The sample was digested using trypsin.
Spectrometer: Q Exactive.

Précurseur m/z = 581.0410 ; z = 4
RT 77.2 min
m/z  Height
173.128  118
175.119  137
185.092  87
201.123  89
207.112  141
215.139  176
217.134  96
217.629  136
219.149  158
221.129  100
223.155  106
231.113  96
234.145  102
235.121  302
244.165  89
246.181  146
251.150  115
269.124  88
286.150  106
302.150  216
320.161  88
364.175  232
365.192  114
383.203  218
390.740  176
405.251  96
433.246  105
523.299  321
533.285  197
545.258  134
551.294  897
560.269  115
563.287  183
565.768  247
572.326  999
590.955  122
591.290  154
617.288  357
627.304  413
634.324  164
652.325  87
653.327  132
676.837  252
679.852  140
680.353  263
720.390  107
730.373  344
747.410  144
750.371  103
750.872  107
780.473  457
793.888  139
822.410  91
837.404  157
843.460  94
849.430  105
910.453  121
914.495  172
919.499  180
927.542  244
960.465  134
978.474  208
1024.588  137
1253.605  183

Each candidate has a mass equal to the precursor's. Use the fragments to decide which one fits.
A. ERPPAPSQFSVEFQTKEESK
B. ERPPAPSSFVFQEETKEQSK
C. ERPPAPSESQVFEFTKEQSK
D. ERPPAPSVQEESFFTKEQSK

The answer is ERPPAPSSFVFQEETKEQSK, option B. Matches among the b and y ions: 8 for A, 15 for B, 8 for C and 8 for D.

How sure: 99%
Ions assigned: 551.294 (b(5)), 627.304 (y(10)^2+), 523.299 (a(5)), 676.837 (y(11)^2+), 383.203 (b(3)), 978.474 (y(8)), 533.285 (b(5)-H2O), 1253.605 (y(10)), 837.404 (y(14)^2+), 591.290 (y(15)^3+ 13C), 793.888 (y(13)^2+), 960.465 (y(8)-H2O), 545.258 (y(9)-NH3^2+), 590.955 (y(15)^3+), 365.192 (b(3)-H2O), 720.390 (y(6)), 750.872 (y(12)^2+ 13C), 286.150 (b(2)), 849.430 (y(7)), 750.371 (y(12)^2+), 234.145 (y(2)), 822.410 (b(8)), 269.124 (b(2)-NH3)